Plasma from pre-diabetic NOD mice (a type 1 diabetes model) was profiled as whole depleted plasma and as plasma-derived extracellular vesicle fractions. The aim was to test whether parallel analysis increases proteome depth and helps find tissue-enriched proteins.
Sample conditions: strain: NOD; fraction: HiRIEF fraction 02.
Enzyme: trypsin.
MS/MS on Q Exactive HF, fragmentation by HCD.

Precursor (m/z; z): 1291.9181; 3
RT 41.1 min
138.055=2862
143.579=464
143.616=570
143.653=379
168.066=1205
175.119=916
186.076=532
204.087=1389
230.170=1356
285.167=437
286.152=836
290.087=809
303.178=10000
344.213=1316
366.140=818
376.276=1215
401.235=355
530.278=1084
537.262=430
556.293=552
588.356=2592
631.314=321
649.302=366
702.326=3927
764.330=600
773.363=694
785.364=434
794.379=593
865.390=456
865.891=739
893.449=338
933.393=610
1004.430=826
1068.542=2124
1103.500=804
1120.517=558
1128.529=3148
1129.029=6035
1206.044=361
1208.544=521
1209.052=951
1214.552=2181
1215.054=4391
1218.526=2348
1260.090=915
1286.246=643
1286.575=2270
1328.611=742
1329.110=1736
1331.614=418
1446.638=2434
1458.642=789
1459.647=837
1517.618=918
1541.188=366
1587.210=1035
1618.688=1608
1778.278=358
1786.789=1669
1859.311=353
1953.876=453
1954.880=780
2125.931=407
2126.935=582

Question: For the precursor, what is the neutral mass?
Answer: It is 3872.732 Da, since (m/z − 1.00728) × 3 gives that value.

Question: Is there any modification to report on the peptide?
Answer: Yes, as follows: a TMT 6/10/11-plex tag on the N-terminus, carbamidomethylation on C7 and carbamidomethylation on C23.

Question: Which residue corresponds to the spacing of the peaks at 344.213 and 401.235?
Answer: Delta = 57.022; match: glycine (G) (residue mass 57.021).

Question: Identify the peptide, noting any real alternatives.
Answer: {"(tmt)-NGEGDAC(cam)AVDIDGDGILNERDNC(cam)QYVYNVDQR": 0.99}

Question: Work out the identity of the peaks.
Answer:
143.579	y2-NH3++
175.119	y1
230.170	cleaved tag
285.167	y2-H2O
286.152	y2-NH3
303.178	y2
344.213	b1
401.235	b2
530.278	b3
631.314	y5
702.326	b5
773.363	b6
794.379	y6
865.390	y13++
865.891	y13++ isotope
893.449	y7
933.393	b7
1004.430	b8
1103.500	b9
1128.529	y18++
1129.029	y18++ isotope
1206.044	y20-NH3++
1208.544	b21++
1209.052	b21++ isotope
1214.552	y20++
1215.054	y20++ isotope
1218.526	b10
1286.246	parent-NH3+++
1286.575	parent-NH3+++ isotope
1328.611	y22++
1329.110	y22++ isotope
1331.614	b11
1446.638	b12
1458.642	y11
1459.647	y11 isotope
1618.688	b14
2126.935	b19-H2O

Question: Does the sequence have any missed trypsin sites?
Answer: After R20; 1 in total.

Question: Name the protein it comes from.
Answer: Thrombospondin-1 (Thbs1, P35441), residues 791 to 822.

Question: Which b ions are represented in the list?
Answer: b1, b2, b3, b5, b6, b7, b8, b9, b10, b11, b12, b14 and b21.

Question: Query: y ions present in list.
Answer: y1, y2, y5, y6, y7, y11, y13, y18, y20 and y22.